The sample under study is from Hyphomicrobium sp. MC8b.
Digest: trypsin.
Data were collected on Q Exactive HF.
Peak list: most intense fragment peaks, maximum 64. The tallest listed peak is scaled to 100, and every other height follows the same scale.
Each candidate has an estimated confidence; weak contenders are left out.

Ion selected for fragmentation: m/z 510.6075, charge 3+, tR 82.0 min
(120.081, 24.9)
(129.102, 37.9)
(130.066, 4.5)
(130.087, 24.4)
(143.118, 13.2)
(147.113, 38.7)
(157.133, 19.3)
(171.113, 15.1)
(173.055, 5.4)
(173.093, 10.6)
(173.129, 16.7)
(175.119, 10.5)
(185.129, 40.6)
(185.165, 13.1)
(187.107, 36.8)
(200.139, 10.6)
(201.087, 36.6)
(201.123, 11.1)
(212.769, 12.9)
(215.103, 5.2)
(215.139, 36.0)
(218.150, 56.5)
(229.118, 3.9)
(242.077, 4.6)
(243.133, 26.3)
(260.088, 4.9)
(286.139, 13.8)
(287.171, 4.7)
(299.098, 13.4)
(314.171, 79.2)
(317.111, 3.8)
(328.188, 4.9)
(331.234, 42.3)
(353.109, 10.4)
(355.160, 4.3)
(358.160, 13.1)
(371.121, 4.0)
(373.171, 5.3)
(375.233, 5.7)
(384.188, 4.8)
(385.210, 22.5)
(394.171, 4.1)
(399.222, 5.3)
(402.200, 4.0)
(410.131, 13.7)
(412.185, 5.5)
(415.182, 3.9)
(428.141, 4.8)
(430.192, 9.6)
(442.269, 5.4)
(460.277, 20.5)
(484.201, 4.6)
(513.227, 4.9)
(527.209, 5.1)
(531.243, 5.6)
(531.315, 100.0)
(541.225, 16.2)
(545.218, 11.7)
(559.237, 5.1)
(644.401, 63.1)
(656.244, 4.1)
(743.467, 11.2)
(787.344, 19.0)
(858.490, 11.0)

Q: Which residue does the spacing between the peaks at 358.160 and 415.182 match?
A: A difference of 57.022 is observed; it matches glycine (G), residue mass 57.021.

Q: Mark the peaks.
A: 129.10 -> y_1-H2O | 130.09 -> y_1-NH3 | 143.12 -> internal-GL-CO | 147.11 -> y_1 | 157.13 -> internal-IA-CO | 171.11 -> internal-GL | 173.06 -> internal-DG | 173.09 -> internal-AE-CO | 185.13 -> internal-IA | 187.11 -> internal-DV-CO | 200.14 -> y_2-H2O | 201.09 -> internal-AE | 201.12 -> y_2-NH3 | 215.10 -> internal-DV | 215.14 -> a_2 | 218.15 -> y_2 | 229.12 -> internal-LD | 242.08 -> internal-DGS-H2O | 243.13 -> b_2 | 260.09 -> internal-DGS | 286.14 -> internal-GLD | 314.17 -> internal-IAE | 317.11 -> internal-DGSG | 328.19 -> internal-LDV | 331.23 -> y_3 | 358.16 -> b_3 | 373.17 -> internal-SGLD | 385.21 -> internal-GLDV | 399.22 -> internal-DVIA | 415.18 -> b_4 | 442.27 -> y_4-H2O | 460.28 -> y_4 | 484.20 -> b_5-H2O | 531.24 -> a_6 | 531.32 -> y_5 | 541.23 -> b_6-H2O | 559.24 -> b_6 | 644.40 -> y_6 | 743.47 -> y_7 | 787.34 -> b_8 | 858.49 -> y_8

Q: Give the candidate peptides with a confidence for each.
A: {"LEDGSGLDVIAELAK": "99%"}

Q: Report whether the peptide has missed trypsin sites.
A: No, none.

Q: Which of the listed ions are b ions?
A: b2, b3, b4, b6 and b8.

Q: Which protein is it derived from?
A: Two-component system, response regulator RegA (SAMN04488557_0031, A0A1I7MTG7, Hyphomicrobium facile), residues 70 to 84.

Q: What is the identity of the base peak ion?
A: The signal at m/z 531.315 is annotated y_5: the last 5 residues (AELAK), charge 1+.